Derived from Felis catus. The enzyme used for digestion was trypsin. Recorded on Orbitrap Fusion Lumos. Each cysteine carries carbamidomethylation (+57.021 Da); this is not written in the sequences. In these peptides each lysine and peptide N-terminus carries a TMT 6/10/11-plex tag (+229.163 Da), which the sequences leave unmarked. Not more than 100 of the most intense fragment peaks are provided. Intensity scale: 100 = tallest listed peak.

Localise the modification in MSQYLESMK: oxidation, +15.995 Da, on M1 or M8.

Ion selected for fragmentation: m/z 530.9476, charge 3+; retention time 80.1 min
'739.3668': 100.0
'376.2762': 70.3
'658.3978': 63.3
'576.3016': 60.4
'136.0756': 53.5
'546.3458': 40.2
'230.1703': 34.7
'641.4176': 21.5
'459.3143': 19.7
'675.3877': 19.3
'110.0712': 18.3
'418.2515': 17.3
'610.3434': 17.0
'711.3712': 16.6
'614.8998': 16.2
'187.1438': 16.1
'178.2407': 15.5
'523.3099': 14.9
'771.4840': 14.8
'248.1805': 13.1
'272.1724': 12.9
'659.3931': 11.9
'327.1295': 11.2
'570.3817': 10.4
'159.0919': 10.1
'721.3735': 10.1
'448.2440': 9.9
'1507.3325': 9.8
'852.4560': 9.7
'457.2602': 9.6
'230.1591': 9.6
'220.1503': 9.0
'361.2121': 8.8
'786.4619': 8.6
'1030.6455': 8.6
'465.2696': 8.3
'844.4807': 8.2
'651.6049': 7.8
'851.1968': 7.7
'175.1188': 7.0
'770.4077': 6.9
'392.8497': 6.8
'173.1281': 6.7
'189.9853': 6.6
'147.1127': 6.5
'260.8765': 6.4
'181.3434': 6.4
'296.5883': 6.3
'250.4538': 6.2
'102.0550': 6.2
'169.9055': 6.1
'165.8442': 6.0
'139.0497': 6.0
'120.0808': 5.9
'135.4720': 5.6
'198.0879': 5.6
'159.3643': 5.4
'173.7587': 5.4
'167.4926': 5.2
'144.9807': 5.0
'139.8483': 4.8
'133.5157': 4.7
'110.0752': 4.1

Localization to M8 is in line with b3 at 576.3016, y3 at 610.3434 and b4 at 739.3668; localization to M1 is not. Localized to M8: MSQYLESM[Oxidation]K.

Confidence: 99%
Peak assignments: 376.28 is y1 | 523.31 is y2 | 610.34 is y3 | 361.21 is b1 | 448.24 is b2 | 576.30 is b3 | 739.37 is b4 | 852.46 is b5 | 459.31 is y2-CH4SO | 546.35 is y3-CH4SO | 675.39 is y4-CH4SO | 721.37 is y4-H2O | 711.37 is a4 | 102.06 is immonium E | 136.08 is immonium Y | 230.17 is whole tag